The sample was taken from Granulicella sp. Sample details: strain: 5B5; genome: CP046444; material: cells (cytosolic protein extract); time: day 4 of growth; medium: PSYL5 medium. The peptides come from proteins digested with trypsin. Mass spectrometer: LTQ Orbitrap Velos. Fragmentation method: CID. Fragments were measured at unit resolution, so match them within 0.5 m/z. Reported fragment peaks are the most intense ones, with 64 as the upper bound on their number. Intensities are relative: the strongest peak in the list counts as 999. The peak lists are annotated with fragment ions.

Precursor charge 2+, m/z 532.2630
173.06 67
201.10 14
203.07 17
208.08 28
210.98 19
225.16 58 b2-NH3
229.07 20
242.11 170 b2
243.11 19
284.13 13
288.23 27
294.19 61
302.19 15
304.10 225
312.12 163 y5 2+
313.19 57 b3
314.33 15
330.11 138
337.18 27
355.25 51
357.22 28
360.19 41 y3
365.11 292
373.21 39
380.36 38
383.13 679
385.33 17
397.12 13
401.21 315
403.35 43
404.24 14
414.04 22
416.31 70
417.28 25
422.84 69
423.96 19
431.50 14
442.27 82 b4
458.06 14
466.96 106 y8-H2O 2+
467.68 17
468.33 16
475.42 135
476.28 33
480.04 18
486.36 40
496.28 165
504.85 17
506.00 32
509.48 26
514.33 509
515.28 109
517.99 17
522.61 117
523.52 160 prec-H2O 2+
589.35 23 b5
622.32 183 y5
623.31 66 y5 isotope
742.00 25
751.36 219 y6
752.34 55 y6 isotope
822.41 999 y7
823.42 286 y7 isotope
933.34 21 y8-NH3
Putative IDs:
1. LQAEFDNAR (firm)
Mods: none | Chemical formula: C45H70N14O16 | Backbone bonds with an ion: 5 of 8 | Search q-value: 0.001 | Stretches of unproven order: L1-Q2, N7-R9